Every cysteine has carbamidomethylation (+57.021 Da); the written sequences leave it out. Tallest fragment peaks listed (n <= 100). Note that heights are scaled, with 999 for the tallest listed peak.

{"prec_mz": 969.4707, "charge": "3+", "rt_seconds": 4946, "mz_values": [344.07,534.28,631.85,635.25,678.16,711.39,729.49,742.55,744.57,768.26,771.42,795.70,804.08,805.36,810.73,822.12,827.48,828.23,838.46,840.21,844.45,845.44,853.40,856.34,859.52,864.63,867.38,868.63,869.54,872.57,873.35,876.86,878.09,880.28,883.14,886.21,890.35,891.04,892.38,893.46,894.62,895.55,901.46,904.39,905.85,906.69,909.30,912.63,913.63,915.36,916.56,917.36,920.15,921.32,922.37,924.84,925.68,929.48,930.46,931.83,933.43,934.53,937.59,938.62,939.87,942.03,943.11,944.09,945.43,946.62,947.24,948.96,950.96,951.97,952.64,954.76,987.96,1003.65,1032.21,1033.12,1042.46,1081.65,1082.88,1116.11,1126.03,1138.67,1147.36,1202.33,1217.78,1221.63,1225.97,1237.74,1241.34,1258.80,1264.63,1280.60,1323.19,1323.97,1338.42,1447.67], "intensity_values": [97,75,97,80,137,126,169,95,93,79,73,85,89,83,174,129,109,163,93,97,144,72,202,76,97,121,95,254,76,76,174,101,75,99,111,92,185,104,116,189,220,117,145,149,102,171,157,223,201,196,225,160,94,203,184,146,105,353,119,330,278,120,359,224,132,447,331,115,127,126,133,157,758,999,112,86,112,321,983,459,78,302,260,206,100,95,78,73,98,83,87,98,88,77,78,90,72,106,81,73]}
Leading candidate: LFENQLVGPESIAHIGDVM(+31.99)FTGTADGR (0.45) or something else (0.55)
Measured neutral mass: 2905.390 Da
Ions assigned: b18-H2O(2+) or b18-NH3(2+) at 951.97 | y20(2+) at 1032.21 | y26(3+) at 931.83 | y19(2+) at 1003.65 | y21(2+) at 1081.65 | b16(2+) at 853.40 | y17(2+) at 890.35 | b8 at 901.46 | b7 at 844.45 | b7-NH3 at 827.48 | y25(2+) at 1323.97 | b24(2+) at 1280.60 | b25(2+) at 1338.42 | b14(2+) at 768.26 | b19(2+) at 1042.46 | y23(2+) at 1202.33 | b7 iso1 at 845.44

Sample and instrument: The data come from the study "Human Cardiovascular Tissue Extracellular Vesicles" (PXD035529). Conditions of this sample: organism: Homo sapiens; material: aortic valve tissue extracellular vesicles. Proteolysis was carried out with trypsin. Instrument: Orbitrap Fusion Lumos, CID. Low-resolution MS/MS; allow 0.5 m/z on fragment masses.